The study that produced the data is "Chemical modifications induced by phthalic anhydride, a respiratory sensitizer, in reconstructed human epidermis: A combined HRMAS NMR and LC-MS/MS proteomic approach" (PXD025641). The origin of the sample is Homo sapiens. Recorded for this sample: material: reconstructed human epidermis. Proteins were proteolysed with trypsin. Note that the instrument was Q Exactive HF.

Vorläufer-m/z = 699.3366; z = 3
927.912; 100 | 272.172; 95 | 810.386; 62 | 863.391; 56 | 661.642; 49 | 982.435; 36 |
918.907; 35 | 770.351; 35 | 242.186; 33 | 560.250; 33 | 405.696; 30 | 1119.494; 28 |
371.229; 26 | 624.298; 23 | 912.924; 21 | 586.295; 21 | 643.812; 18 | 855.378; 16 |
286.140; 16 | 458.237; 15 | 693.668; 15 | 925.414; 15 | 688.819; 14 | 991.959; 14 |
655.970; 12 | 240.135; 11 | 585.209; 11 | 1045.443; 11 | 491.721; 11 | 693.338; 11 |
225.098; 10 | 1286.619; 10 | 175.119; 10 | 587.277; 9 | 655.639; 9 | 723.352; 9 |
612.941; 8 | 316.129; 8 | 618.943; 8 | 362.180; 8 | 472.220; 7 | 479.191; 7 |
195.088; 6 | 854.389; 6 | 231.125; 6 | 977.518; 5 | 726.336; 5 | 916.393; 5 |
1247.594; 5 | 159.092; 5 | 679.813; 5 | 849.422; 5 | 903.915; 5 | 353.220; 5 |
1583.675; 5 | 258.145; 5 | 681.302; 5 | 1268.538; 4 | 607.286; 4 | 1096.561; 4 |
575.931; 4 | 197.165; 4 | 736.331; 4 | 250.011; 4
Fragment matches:
| m/z | ion |
|---|---|
| 175.12 | y(1) +R |
| 272.17 | y(2) +P |
| 458.24 | y(4) +GE |
| 586.30 | y(5) +Q |
| 723.35 | y(6) +H |
| 362.18 | y(6)^2 |
| 810.39 | y(7) +S |
| 405.70 | y(7)^2 |
| 925.41 | y(8) +N(+0.98) |
| 982.44 | y(9) +G |
| 491.72 | y(9)^2 |
| 1119.49 | y(10) +H |
| 560.25 | y(10)^2 |
| 1247.59 | y(11) +K |
| 624.30 | y(11)^2 |
| 688.82 | y(12)^2 +E |
| 770.35 | y(13)^2 +Y |
| 863.39 | y(14)^2 +W |
| 575.93 | y(14)^3 |
| 927.91 | y(15)^2 +E |
| 618.94 | y(15)^3 |
| 991.96 | y(16)^2 +K |
| 661.64 | y(16)^3 |
| 242.19 | b(2) +IK |
| 371.23 | b(3) +E |
| 849.42 | b(6) +WYE |
| 977.52 | b(7) +K |
| 1286.62 | b(10) +HGN(+0.98) |
| 643.81 | b(10)^2 |
| 912.92 | b(15)^2 |
| 679.81 | y(12)-18^2 |
| 854.39 | y(14)-18^2 |
| 918.91 | y(15)-18^2 |
| 353.22 | b(3)-18 |
| 1096.56 | b(8)-18 |
| 903.92 | b(15)-18^2 |
| 693.34 | precursor-18^3 |
| 693.67 | precursor-17^3 |
| 195.09 | int. HG |
| 225.10 | int. SH |
| 240.14 | int. KE-18 |
| 258.15 | int. KE |
| 316.13 | int. EW |
| 479.19 | int. EWY |
| 607.29 | int. KEWY |
| 159.09 | imm. W |
Rank 1: IKEWYEKHGN(+0.98)SHQGEPR
Conf.: 0.99
Mods: deamidation on N10
Theoretical neutral mass: 2094.9872 Da
Share of listed intensity explained: 87%
Organism: Homo sapiens
Measured neutral mass: 2094.988 Da
Order not shown by the fragments: G14-E15